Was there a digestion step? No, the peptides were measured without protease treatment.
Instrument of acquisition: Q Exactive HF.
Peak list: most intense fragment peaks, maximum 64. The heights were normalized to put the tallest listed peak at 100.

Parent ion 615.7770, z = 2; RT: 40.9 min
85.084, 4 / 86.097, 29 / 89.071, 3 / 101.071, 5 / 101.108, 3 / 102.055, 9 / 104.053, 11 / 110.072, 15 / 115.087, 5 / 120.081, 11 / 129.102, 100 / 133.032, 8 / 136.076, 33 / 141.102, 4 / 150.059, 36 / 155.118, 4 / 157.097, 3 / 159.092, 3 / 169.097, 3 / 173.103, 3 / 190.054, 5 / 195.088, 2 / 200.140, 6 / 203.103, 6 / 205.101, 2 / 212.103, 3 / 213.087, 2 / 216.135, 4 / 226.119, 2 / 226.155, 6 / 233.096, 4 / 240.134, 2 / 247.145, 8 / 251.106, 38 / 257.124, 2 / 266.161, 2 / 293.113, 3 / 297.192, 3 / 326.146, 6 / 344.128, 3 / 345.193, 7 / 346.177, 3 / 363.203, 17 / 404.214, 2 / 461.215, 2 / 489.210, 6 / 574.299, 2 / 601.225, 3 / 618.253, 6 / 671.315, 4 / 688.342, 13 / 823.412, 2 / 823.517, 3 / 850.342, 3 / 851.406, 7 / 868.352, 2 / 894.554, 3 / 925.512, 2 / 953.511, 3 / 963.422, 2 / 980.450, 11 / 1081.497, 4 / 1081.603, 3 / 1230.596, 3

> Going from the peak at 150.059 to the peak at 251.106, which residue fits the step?
The spacing comes out at 101.047. That corresponds to threonine (T), residue mass 101.048.

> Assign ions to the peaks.
y1 = 150.059; y2 = 251.106; y7 = 868.352; b2 = 200.140; b3 = 363.203; b5 = 574.299; b6 = 688.342; b7 = 851.406; b8 = 980.450; b9 = 1081.497; y2-H2O = 233.096; y7-H2O = 850.342; b3-H2O = 345.193; b3-NH3 = 346.177; b6-NH3 = 671.315; b8-NH3 = 963.422; a1 = 101.108; a7 = 823.412; internal PNN = 326.146; internal YPNN = 489.210; internal PNNYE = 618.253; imm E = 102.055; imm M = 104.053; imm Y = 136.076

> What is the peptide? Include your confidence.
1. KAYPNNYETM 99%

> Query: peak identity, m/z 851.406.
The peak at m/z 851.406 comes from b7, that is, the first 7 residues (KAYPNNY), charge 1+.

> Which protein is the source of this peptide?
RNA polymerase-associated protein CTR9 homolog (CTR9, Q6PD62, Homo sapiens), residues 369 to 378.

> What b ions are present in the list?
b2, b3, b5, b6, b7, b8 and b9.

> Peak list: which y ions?
y1, y2 and y7.